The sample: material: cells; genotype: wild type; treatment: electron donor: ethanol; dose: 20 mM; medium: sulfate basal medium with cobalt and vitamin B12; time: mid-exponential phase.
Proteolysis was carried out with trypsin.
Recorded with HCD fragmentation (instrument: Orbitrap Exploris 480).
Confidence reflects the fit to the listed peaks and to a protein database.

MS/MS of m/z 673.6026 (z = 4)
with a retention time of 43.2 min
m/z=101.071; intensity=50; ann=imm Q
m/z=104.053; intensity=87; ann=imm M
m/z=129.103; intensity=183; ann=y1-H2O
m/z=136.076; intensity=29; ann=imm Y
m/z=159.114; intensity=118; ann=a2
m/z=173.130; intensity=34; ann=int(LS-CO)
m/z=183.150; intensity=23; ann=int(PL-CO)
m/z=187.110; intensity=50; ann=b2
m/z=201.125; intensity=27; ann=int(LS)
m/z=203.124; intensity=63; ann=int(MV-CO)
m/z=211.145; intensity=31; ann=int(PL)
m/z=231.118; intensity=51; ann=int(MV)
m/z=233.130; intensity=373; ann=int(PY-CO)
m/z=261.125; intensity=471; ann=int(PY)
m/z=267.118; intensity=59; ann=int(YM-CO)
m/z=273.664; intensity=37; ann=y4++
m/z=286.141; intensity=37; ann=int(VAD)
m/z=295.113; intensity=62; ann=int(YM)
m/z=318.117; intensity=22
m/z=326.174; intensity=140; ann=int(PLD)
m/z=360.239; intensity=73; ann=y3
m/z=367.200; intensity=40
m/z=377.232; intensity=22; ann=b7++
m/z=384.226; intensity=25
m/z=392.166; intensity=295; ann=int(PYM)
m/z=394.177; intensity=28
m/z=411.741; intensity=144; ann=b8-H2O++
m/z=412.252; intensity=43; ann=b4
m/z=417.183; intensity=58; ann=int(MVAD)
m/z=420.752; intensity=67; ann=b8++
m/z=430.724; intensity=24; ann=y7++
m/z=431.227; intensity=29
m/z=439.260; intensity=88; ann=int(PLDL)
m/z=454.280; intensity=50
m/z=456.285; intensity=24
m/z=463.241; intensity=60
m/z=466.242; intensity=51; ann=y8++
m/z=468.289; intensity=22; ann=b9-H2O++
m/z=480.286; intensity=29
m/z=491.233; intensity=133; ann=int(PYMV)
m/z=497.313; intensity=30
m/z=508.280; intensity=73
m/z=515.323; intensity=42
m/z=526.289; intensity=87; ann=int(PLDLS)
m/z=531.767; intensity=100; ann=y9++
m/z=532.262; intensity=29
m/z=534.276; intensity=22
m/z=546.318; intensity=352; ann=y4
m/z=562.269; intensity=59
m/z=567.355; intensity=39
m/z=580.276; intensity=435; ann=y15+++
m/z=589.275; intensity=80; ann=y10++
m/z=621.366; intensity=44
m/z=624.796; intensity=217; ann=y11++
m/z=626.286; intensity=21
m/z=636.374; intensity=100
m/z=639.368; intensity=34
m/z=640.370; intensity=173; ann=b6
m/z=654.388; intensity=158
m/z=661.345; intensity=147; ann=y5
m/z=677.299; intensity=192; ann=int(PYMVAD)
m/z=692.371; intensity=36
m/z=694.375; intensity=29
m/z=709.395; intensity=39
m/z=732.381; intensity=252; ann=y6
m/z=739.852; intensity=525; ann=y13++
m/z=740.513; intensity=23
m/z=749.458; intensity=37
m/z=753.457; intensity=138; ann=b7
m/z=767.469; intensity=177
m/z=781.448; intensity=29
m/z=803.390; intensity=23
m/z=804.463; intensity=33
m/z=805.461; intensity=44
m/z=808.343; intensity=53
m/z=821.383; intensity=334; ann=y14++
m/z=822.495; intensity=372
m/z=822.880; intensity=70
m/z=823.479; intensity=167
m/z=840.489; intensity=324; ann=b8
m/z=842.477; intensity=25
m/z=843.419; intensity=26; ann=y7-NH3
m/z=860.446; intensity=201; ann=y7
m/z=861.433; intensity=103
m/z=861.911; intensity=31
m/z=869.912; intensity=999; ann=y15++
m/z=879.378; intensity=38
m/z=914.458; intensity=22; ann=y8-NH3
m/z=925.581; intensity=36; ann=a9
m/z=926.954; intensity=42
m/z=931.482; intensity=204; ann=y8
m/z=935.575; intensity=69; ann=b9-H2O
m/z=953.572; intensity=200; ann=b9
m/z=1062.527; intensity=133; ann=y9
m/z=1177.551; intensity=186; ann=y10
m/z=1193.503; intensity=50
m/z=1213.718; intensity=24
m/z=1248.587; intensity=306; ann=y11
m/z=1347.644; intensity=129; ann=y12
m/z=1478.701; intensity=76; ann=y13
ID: SVKPLDLSLPYMVADMAQADWGRK
Confidence: 99%
Close rivals: none
Elemental formula: C120H191N31O35S2
Calculated monoisotopic mass: 2690.3560 Da
Error: +9.4 ppm
Backbone bonds with an ion: 18 of 23
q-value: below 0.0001
Protein match: Adenosylhomocysteinase (ahcY, A0A4P6HHK5)
Precursor neutral mass: 2690.381 Da